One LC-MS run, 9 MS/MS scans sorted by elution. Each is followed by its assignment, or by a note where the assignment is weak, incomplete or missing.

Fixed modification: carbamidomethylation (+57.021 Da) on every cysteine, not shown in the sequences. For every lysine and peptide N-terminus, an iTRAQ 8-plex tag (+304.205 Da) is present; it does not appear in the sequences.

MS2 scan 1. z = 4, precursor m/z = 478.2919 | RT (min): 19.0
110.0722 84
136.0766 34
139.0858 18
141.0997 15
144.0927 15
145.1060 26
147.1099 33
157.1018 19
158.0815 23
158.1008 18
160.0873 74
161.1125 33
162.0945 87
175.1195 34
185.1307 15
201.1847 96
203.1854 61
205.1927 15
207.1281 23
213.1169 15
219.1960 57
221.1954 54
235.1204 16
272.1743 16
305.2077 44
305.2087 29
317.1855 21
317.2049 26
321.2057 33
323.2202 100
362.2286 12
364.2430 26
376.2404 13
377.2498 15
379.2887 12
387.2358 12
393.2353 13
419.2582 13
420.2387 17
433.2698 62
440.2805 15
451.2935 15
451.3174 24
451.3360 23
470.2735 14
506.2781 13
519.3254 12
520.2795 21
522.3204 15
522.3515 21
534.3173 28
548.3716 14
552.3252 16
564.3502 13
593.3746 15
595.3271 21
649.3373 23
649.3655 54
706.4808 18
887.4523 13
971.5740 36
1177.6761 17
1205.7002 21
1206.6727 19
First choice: unidentified

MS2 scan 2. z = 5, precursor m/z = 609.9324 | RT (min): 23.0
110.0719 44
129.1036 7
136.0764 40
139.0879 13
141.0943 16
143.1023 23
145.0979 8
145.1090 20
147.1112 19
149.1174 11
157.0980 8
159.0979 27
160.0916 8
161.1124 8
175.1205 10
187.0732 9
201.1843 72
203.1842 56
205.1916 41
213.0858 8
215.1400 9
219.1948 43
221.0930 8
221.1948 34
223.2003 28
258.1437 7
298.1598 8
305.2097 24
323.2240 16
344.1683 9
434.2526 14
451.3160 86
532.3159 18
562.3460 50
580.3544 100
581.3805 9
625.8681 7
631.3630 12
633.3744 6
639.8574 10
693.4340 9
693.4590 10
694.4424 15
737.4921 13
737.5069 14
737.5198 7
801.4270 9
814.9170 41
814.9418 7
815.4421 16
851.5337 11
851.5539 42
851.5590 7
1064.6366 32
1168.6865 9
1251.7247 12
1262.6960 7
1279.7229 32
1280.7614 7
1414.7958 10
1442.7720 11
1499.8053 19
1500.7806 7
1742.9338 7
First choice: none found

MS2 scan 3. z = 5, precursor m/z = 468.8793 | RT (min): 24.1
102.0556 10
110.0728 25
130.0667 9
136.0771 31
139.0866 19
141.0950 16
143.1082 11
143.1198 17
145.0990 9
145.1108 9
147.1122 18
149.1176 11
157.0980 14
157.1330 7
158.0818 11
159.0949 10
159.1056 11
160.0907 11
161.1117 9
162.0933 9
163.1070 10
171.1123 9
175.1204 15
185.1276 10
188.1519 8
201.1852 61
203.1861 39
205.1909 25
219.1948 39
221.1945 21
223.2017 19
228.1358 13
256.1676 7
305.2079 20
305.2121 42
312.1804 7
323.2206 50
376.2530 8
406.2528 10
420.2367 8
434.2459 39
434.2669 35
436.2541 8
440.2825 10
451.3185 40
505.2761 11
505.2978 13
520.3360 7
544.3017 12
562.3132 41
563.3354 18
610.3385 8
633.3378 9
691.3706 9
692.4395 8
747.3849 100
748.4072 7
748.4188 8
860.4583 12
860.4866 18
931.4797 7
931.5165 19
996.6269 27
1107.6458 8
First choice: no peptide assigned

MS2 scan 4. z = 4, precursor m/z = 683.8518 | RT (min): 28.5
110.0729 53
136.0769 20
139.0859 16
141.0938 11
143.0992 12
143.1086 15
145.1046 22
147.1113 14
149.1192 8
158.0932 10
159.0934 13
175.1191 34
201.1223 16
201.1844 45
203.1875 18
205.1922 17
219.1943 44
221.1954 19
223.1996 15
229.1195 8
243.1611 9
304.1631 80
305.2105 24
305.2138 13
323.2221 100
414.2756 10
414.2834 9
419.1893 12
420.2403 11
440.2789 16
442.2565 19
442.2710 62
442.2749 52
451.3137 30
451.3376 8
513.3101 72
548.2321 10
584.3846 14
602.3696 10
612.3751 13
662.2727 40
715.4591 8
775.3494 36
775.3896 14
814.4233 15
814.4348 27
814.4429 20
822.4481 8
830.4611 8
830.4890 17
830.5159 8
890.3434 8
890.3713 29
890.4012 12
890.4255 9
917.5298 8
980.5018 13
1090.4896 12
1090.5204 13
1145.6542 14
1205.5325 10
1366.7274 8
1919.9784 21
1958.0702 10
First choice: unknown

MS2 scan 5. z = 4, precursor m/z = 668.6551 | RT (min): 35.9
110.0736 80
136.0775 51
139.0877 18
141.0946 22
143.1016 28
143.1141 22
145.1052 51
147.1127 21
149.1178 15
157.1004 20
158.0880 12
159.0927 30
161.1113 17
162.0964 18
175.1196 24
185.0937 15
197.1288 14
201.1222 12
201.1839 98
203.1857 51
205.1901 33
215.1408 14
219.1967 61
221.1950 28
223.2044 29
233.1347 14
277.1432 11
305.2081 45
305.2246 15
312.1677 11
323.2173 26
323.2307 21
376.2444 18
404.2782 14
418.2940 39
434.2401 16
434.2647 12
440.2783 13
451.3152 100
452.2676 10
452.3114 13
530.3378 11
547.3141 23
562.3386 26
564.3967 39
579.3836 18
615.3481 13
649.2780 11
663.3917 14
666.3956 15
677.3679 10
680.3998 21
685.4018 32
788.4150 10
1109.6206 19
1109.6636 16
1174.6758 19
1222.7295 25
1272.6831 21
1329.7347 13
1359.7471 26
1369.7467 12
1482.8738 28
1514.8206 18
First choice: EKENIFLLSPSLLQK
Confidence: tentative
Marked peaks: 451.3152 [y1], 579.3836 [y2], 685.4018 [b6++], 1109.6206 [b4], 1222.7295 [b5], 1482.8738 [b7]

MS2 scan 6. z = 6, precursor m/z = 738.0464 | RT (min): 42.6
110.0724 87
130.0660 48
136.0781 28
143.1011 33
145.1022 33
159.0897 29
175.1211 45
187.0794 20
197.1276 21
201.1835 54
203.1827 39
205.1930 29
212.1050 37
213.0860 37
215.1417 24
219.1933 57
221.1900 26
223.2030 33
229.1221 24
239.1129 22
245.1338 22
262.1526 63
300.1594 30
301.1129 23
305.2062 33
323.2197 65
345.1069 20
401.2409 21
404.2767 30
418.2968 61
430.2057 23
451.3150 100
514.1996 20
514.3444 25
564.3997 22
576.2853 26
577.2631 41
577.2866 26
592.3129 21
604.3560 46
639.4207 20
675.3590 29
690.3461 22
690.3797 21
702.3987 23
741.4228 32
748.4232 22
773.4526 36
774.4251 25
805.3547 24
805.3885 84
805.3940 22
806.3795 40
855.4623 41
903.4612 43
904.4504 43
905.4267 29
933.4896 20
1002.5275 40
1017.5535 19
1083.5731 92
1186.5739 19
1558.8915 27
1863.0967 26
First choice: ISGWTQALPDMVVSHLFGKEEMQNNVEVVHTYR
Confidence: good
Theoretical neutral mass: 4422.2714 Da | Intensity explained: 19% | Residues the ladder does not order: S2-W4, T5-N25, H30-Y32
Marked peaks: 110.0724 [Imm-H], 136.0781 [Imm-Y], 159.0897 [Imm-W], 175.1211 [y1], 418.2968 [b1], 576.2853 [y4], 675.3590 [y5], 748.4232 [b4], 774.4251 [y6], 903.4612 [y7], 1002.5275 [y8]

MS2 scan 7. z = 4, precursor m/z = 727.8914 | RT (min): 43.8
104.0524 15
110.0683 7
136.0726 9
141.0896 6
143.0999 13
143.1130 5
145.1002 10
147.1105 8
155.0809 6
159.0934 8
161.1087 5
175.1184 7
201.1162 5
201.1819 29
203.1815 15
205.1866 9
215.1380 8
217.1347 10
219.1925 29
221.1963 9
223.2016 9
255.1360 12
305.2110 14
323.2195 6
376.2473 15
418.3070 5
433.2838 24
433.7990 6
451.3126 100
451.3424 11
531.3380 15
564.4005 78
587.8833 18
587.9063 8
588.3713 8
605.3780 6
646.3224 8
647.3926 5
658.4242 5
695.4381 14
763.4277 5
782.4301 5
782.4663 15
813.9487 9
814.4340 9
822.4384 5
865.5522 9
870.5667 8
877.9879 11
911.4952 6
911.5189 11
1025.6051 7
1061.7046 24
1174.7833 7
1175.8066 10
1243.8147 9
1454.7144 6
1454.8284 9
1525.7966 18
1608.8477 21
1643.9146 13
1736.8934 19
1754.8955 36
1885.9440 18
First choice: no peptide assigned

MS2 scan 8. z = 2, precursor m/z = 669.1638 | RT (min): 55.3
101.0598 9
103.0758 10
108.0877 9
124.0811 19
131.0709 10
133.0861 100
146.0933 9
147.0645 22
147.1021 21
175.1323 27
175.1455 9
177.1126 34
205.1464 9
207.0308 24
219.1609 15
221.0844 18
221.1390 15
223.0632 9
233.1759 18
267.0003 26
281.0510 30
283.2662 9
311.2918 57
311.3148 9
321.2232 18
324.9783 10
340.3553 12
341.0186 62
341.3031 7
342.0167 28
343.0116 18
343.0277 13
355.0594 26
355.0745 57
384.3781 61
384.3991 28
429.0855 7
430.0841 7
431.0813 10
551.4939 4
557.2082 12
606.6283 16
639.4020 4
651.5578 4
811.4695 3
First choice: no confident match

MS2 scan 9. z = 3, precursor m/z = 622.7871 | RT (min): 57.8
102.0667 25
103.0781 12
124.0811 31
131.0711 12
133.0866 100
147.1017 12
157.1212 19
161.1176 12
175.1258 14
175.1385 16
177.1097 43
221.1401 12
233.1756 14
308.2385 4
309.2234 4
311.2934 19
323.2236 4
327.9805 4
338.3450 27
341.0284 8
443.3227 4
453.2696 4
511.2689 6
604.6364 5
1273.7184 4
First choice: no peptide assigned

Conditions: In terms of species, the sample is from Felis catus. Experimental condition: time: 7 days post-infection. Enzymatic digestion was performed using trypsin. Mass spectrometer used: TripleTOF 5600.